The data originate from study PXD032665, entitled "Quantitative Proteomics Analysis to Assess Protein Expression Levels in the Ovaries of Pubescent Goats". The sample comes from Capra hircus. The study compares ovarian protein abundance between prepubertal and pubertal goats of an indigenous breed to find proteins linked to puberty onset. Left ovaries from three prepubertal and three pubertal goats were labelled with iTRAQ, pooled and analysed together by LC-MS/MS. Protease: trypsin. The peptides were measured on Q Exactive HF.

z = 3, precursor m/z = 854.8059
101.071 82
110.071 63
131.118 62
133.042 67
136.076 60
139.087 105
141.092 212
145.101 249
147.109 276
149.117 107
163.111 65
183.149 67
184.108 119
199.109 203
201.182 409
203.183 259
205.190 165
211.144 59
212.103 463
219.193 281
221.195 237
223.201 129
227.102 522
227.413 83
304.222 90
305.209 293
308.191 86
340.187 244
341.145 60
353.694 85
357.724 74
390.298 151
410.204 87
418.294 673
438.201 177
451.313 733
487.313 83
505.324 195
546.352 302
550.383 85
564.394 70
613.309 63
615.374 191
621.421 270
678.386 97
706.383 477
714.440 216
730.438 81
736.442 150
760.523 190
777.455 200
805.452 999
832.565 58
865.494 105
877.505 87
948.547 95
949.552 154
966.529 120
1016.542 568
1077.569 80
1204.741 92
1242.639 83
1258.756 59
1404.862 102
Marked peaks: 451.313: y1+ +K[+304.2054] | 564.394: y2+ +L | 621.421: y3+ +G | 736.442: y4+ +D | 865.494: y5+ +E | 966.529: y6+ +T | 418.294: b1+ +[+304.2054]-L | 546.352: b2+ +Q | 706.383: b3+ +C[+57.0215] | 805.452: b4+ +V | 1016.542: b6+ +PN | 1242.639: b8+ +PE | 1077.569: y7-NH3+ | 390.298: a1+ | 678.386: a3+ | 777.455: a4+ | 184.108: int. PN-CO | 199.109: int. PE-CO | 212.103: int. PN | 227.102: int. PE | 340.187: int. PEL | 341.145: int. NPE | 101.071: imm(Q) | 133.042: imm(C(cam)) | 305.209: tag ion
Best candidate: [+304.2054]-LQC[+57.0215]VPNPELLQTEDGLK[+304.2054]
Posterior probability: 99%
Competing matches: -
Modified residues: an iTRAQ 8-plex tag on the N-terminus, carbamidomethylation on C3 and an iTRAQ 8-plex tag on K17
Formula: C98[13C]14H188N28[15N]2O35S
Calculated monoisotopic mass: 2561.3984 Da
Share of listed intensity explained: 58%
Precursor neutral mass: 2561.396 Da